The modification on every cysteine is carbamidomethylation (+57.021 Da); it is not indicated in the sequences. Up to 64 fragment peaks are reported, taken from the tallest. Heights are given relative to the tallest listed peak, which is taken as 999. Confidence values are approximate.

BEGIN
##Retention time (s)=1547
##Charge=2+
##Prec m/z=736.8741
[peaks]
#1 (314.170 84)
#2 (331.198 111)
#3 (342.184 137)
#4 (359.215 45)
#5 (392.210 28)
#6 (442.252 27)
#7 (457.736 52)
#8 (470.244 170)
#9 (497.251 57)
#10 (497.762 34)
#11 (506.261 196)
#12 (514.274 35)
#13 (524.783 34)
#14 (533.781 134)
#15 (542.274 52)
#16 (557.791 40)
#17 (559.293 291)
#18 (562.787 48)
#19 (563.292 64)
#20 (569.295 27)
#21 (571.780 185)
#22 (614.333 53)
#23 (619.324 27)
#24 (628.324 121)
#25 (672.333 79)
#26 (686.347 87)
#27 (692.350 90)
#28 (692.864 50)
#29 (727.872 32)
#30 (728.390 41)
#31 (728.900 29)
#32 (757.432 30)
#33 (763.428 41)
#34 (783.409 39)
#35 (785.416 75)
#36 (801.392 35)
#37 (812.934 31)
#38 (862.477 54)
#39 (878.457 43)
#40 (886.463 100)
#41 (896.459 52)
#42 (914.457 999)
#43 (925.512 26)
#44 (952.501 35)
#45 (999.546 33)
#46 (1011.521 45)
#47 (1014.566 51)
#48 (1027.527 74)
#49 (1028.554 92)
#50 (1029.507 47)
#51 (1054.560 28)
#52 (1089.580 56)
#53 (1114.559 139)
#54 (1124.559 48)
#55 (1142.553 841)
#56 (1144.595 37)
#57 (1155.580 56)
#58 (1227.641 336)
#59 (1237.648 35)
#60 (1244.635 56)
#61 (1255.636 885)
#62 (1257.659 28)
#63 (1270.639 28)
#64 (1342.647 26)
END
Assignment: LDTEGRLEPMLQA (confidence 99%)
Modifications: none
Precursor mass error: -0.3 ppm
Intensity explained: 75%
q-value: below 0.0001
Protein match: Glutaredoxin (MXAN_4896, Q1D2S0)
Protein's organism: Myxococcus xanthus
Precursor neutral mass: 1471.734 Da
Ions assigned:
* 914.457 = b8+
* 1255.636 = b11+
* 1142.553 = b10+
* 1227.641 = a11+
* 559.293 = y5+
* 506.261 = b9++
* 571.780 = b10++
* 470.244 = internal PMLQ
* 1114.559 = a10+
* 342.184 = internal PML
* 628.324 = b11++
* 331.198 = y3+
* 886.463 = a8+
* 692.350 = b12++
* 314.170 = y3-NH3+
* 672.333 = b6+
* 785.416 = b7+
* 563.292 = y10-H2O++
* 497.251 = b9-H2O++
* 1244.635 = y11+
* 457.736 = b8++
* 1011.521 = b9+
* 783.409 = y7-H2O+
* 727.872 = parent-H2O++
* 619.324 = b11-H2O++
* 1342.647 = y12-NH3+

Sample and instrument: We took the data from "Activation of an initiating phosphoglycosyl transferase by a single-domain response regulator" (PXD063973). organism=Myxococcus xanthus DK 1622. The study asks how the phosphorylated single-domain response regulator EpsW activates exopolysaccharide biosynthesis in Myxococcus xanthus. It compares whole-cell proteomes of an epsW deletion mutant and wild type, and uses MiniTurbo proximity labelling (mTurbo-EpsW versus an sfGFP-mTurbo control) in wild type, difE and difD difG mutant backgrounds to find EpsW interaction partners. Conditions of this sample: strain: DK1622 background; material: cells. Protease: trypsin. Fragmentation was carried out by HCD, with Orbitrap Exploris 480 as the instrument.